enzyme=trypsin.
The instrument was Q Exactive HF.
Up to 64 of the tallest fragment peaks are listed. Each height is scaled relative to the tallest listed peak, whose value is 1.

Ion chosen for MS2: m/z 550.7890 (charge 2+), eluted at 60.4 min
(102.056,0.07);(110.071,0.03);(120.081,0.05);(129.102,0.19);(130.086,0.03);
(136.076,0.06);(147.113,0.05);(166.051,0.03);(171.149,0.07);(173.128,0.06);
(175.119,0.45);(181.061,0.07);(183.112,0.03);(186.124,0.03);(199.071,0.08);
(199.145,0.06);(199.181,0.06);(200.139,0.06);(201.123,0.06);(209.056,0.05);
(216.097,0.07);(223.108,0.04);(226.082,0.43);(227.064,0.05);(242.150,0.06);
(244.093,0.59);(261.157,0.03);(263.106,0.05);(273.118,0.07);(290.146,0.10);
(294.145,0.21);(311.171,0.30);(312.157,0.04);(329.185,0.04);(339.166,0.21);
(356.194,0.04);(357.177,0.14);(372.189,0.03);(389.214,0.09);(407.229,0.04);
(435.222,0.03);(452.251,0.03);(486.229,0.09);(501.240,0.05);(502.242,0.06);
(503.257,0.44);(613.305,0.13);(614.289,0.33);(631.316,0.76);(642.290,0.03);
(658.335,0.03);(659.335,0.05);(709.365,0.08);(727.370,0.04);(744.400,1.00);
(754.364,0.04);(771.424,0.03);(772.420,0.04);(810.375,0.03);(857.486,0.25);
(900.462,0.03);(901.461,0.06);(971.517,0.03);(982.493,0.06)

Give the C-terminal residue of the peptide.
The residue is arginine (R).

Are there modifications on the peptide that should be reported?
Modifications to report: none.

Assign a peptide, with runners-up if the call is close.
ENILQNVDR (near certain)

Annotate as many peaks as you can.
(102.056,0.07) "a(1)";(110.071,0.03) "unassigned";(120.081,0.05) "unassigned";(129.102,0.19) "unassigned";(130.086,0.03) "unassigned";
(136.076,0.06) "unassigned";(147.113,0.05) "unassigned";(166.051,0.03) "unassigned";(171.149,0.07) "unassigned";(173.128,0.06) "unassigned";
(175.119,0.45) "y(1)";(181.061,0.07) "unassigned";(183.112,0.03) "unassigned";(186.124,0.03) "unassigned";(199.071,0.08) "unassigned";
(199.145,0.06) "unassigned";(199.181,0.06) "unassigned";(200.139,0.06) "unassigned";(201.123,0.06) "unassigned";(209.056,0.05) "unassigned";
(216.097,0.07) "a(2)";(223.108,0.04) "unassigned";(226.082,0.43) "b(2)-H2O";(227.064,0.05) "b(2)-NH3";(242.150,0.06) "internal LQ";
(244.093,0.59) "b(2)";(261.157,0.03) "unassigned";(263.106,0.05) "unassigned";(273.118,0.07) "y(2)-NH3";(290.146,0.10) "y(2)";
(294.145,0.21) "unassigned";(311.171,0.30) "unassigned";(312.157,0.04) "unassigned";(329.185,0.04) "a(3)";(339.166,0.21) "b(3)-H2O";
(356.194,0.04) "internal LQN";(357.177,0.14) "b(3)";(372.189,0.03) "y(3)-NH3";(389.214,0.09) "y(3)";(407.229,0.04) "unassigned";
(435.222,0.03) "unassigned";(452.251,0.03) "b(4)-H2O";(486.229,0.09) "y(4)-NH3";(501.240,0.05) "unassigned";(502.242,0.06) "unassigned";
(503.257,0.44) "y(4)";(613.305,0.13) "y(5)-H2O";(614.289,0.33) "y(5)-NH3";(631.316,0.76) "y(5)";(642.290,0.03) "unassigned";
(658.335,0.03) "unassigned";(659.335,0.05) "unassigned";(709.365,0.08) "unassigned";(727.370,0.04) "y(6)-NH3";(744.400,1.00) "y(6)";
(754.364,0.04) "unassigned";(771.424,0.03) "unassigned";(772.420,0.04) "unassigned";(810.375,0.03) "unassigned";(857.486,0.25) "y(7)";
(900.462,0.03) "unassigned";(901.461,0.06) "unassigned";(971.517,0.03) "unassigned";(982.493,0.06) "unassigned"

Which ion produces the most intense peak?
m/z 744.400 corresponds to y(6), i.e. the last 6 residues (LQNVDR), charge 1+.